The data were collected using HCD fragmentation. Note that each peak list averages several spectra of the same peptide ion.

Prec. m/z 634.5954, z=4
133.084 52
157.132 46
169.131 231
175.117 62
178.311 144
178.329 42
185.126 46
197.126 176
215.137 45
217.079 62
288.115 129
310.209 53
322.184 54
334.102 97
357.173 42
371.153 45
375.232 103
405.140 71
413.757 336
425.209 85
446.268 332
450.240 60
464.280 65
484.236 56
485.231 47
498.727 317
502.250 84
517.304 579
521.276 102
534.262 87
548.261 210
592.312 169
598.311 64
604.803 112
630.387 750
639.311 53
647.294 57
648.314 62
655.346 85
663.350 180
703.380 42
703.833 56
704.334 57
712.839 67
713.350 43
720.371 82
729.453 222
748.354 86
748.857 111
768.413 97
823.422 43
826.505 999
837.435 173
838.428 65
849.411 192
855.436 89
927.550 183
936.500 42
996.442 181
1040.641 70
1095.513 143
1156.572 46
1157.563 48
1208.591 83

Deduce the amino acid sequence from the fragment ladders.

Precursor at m/z 634.5954 and 4+, hence neutral mass 2534.352 Da.

y ions read from the C-terminal end; the starting point is water plus a proton (19.018):
y1 175.117: +156.099 = R
y3 375.232: +200.115 = tentatively L/I + S, or T + V, order unknown
y4 446.268: +71.036 = A
y5 517.304: +71.036 = A
y6 630.387: +113.083 = L/I
y7 729.453: +99.066 = V
y8 826.505: +97.052 = P
y9 927.550: +101.045 = T
y10 1040.641: +113.091 = L/I
MH+ - last y ion: 1494.72 = a gap, left open

b ions in order from the N-terminus, measured from a proton (1.007):
b2 185.126: +184.119 = tentatively A + L/I, order unknown
b3 322.184: +137.058 = H
b4 450.240: +128.056 = Q
b5 521.276: +71.036 = A
b6 592.312: +71.036 = A
b7 663.350: +71.038 = A
b8 720.371: +57.021 = G
b9 849.411: +129.040 = E
b10 996.442: +147.031 = M(+15.99)
b11 1095.513: +99.071 = V
b12 1208.591: +113.078 = L/I

b 1208.591 plus y 1040.641 differs from the neutral mass plus two protons by 287.14 = tentatively M + R, or T + W, order unknown

These singly charged ions give only part of the sequence: <184.119>HQAAAGEM[+15.9949]VL<287.14>LTPVLAA<200.115>R. L stands for leucine or isoleucine, which have the same mass.

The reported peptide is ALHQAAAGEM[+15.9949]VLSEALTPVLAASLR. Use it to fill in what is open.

184.119 = AL (calculated 184.121)
287.14 = SEA (calculated 287.112)
200.115 = SL (calculated 200.116)
Whole peptide: calculated 2534.353 Da, measured 2534.352.

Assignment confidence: 99%
Identified fragments: a2 157.132, internal-PV-CO 169.131, y1 175.117, b2 185.126, internal-PV 197.126, internal-LT 215.137, internal-SE 217.079, internal-SEA 288.115, internal-PVL 310.209, b3 322.184, internal-GEM[+15.9949] 334.102, y3 375.232, internal-AGEM[+15.9949] 405.140, y8++ 413.757, b9++ 425.209, y4 446.268, b4 450.240, y9++ 464.280, b10++ 498.727, y5 517.304, b5 521.276, b11++ 548.261, b6 592.312, b12++ 604.803, y6 630.387, b13-H2O++ 639.311, b13++ 648.314, b7 663.350, b14-H2O++ 703.833, b14-H2O++ isotope 704.334, b14++ 712.839, b14++ isotope 713.350, b8 720.371, y7 729.453, b15++ 748.354, b15++ isotope 748.857, y8 826.505, b9 849.411, y9 927.550, b10 996.442, y10 1040.641, b11 1095.513, b12 1208.591